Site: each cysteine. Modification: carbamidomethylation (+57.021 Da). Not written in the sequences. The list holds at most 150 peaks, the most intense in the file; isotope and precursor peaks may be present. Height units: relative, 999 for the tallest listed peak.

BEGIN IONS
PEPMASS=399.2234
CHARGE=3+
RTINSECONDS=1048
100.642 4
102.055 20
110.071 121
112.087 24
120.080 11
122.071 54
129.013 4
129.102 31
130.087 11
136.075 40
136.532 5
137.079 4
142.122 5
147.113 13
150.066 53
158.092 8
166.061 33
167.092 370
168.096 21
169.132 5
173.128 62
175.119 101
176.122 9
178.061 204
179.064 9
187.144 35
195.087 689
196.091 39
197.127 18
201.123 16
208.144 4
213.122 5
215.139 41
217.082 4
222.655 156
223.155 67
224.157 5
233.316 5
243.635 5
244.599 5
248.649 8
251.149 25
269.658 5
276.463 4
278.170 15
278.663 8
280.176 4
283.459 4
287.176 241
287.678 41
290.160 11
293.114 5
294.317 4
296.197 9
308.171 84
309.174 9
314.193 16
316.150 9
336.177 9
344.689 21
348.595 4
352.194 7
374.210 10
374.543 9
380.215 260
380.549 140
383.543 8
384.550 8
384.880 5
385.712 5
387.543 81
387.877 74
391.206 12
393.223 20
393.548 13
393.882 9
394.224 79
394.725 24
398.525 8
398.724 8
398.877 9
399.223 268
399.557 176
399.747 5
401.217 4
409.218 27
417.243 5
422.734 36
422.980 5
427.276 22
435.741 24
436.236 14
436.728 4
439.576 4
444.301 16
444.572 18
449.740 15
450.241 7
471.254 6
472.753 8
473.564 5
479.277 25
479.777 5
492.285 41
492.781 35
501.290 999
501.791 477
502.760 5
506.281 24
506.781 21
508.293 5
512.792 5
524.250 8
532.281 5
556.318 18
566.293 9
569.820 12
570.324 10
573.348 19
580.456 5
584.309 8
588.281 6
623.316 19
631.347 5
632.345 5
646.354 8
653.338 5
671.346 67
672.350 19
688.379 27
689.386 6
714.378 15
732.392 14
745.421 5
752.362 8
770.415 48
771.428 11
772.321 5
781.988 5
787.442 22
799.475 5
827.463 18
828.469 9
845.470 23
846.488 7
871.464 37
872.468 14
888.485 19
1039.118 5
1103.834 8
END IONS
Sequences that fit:
#1 GHITVDELRR 0.99
Mods: none
Calculated mass: 1194.6469 Da
Cleavages seen: 8 of 9
From protein: Calmodulin-like protein 5 (CALML5, Q9NZT1)
Organism: Homo sapiens
Measured neutral mass: 1194.648 Da
Peak identities:
102.06,Imm-E
110.07,Imm-H
112.09,Imm-R-NH3
158.09,y1-NH3
167.09,a2
168.10,a2+i
173.13,int TV-CO
175.12,y1
176.12,y1+i
187.14,int IT-CO
195.09,b2
196.09,b2+i
197.13,int IT-H2O
201.12,int TV
215.14,int IT
222.66,y3²⁺
223.16,int HI-CO
224.16,int HI-CO+i
251.15,int HI
278.17,y4-H2O²⁺
278.66,y4-NH3²⁺
280.18,a3
287.18,y4²⁺
287.68,y4²⁺+i
290.16,b3-H2O
308.17,b3
309.17,b3+i
314.19,y2-NH3
316.15,int TVD
336.18,y5-NH3²⁺
344.69,y5²⁺
352.19,int HIT
380.22,y9³⁺
380.55,y9³⁺+i
385.71,y6-NH3²⁺
391.21,b4-H2O
393.55,prec-NH3³⁺
393.88,prec-NH3³⁺+i
394.22,y6²⁺
394.73,y6²⁺+i
399.22,prec³⁺
399.56,prec³⁺+i
409.22,b4
427.28,y3-NH3
435.74,y7-H2O²⁺
436.24,y7-NH3²⁺
444.30,y3
492.29,y8-H2O²⁺
501.29,y8²⁺
501.79,y8²⁺+i
502.76,b9-NH3²⁺
556.32,y4-NH3
569.82,y9²⁺
570.32,y9²⁺+i
573.35,y4
623.32,b6
671.35,y5-NH3
672.35,y5-NH3+i
688.38,y5
689.39,y5+i
752.36,b7
770.42,y6-NH3
787.44,y6
871.46,y7-NH3
872.47,y7-NH3+i
888.49,y7

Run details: Source species: Homo sapiens. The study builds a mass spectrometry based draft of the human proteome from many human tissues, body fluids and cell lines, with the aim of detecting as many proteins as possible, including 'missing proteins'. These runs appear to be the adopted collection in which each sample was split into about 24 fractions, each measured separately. Tandem mass spectra were obtained by HCD.